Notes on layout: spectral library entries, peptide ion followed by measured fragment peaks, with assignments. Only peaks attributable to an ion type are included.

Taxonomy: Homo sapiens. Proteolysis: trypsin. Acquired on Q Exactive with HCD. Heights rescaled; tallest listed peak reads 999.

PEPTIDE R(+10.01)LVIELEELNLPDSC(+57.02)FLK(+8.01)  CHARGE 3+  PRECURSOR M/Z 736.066
m/z=102.055, I=435 imm E
m/z=120.081, I=181 imm F
m/z=155.127, I=121 y1
m/z=200.139, I=143 internal LN-CO
m/z=213.088, I=80 internal PD
m/z=215.138, I=47 internal IE-CO
m/z=228.134, I=184 internal LN
m/z=243.133, I=134 internal IE
m/z=259.091, I=142 internal EE
m/z=268.210, I=96 y2
m/z=300.118, I=135 internal PDS
m/z=308.103, I=44 internal C(+57.02)F
m/z=372.177, I=44 internal ELE
m/z=395.136, I=56 internal SC(+57.02)F
m/z=415.278, I=102 y3
m/z=437.716, I=201 y7++
m/z=460.147, I=106 internal PDSC(+57.02)
m/z=492.349, I=165 b4
m/z=575.300, I=105 y4
m/z=607.215, I=139 internal PDSC(+57.02)F
m/z=621.395, I=437 b5
m/z=662.345, I=208 y5
m/z=666.887, I=95 b11++
m/z=720.296, I=116 internal PDSC(+57.02)FL
m/z=777.364, I=139 y6
m/z=835.525, I=109 a7
m/z=863.522, I=482 b7
m/z=874.421, I=999 y7
m/z=964.570, I=213 a8
m/z=987.502, I=110 y8
m/z=992.565, I=885 b8
m/z=1101.532, I=101 y9
m/z=1105.639, I=138 b9
m/z=1191.698, I=58 a10
m/z=1219.691, I=360 b10
m/z=1332.750, I=93 b11
Assignment confidence: 99%